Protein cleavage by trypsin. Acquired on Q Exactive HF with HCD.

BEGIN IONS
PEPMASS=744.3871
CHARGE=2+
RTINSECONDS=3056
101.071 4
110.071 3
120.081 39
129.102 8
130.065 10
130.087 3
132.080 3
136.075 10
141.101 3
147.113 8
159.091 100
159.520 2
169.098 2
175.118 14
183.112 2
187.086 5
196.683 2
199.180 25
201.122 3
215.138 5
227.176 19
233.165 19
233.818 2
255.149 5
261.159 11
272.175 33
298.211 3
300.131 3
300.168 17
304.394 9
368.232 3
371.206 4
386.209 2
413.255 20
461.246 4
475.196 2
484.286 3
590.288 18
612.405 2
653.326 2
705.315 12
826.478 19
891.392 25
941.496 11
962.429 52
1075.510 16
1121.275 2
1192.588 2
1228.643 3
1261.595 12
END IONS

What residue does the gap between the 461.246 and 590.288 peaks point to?
The match is glutamate (E): gap 129.042, residue mass 129.043.

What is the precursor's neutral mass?
From (m/z − 1.00728) × 2 we get 1486.760 Da.

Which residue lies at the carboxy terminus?
R, arginine.

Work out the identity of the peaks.
W immonium 159.091
y8 962.429
internal LW-CO 272.175
a2 199.180
y7 891.392
b3 413.255
b2 227.176
y5 590.288
internal LW 300.168
y9 1075.510
y1 175.118
y6 705.315
y10 1261.595
y4 461.246
Q immonium 101.071
internal WIA 371.206
y3-H2O 386.209

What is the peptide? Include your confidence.
LLWIAWDEGTQR
Match probability: 99%

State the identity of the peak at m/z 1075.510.
What appears at m/z 1075.510 is y9, namely the last 9 residues (IAWDEGTQR), charge 1+.

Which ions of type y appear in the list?
y1, y4, y5, y6, y7, y8, y9 and y10.

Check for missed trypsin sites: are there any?
Count: 0.

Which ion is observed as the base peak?
m/z 159.091 is due to W immonium, that is, the immonium ion of tryptophan.